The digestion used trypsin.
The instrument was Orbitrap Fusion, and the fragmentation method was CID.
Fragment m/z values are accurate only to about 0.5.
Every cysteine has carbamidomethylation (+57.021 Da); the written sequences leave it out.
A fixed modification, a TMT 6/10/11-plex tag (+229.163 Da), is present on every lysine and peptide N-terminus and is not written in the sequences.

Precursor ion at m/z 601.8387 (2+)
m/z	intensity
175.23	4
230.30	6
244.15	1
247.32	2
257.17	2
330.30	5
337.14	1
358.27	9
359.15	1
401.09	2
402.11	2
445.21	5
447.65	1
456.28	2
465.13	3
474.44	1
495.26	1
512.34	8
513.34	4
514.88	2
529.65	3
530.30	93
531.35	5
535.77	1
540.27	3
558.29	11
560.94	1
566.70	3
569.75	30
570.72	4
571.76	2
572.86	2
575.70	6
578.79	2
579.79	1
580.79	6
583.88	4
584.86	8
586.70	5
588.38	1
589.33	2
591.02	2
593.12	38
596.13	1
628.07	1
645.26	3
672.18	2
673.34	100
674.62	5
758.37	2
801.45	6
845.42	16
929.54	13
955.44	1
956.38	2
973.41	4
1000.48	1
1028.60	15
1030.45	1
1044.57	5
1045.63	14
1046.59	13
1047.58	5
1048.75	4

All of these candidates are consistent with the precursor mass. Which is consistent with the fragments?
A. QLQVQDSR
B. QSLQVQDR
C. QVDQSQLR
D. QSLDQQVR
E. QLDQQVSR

Candidate D.

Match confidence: almost certain
Peaks accounted for:
673.34 → b4
530.30 → y4
593.12 → prec-H2O²⁺
845.42 → y7
1028.60 → b7
929.54 → b6
558.29 → b3
358.27 → b1
512.34 → y4-H2O
801.45 → b5
531.35 → y4 isotope
445.21 → b2
330.30 → a1
175.23 → y1
540.27 → b3-H2O
645.26 → y5
257.17 → y2-NH3
758.37 → y6
359.15 → b1 isotope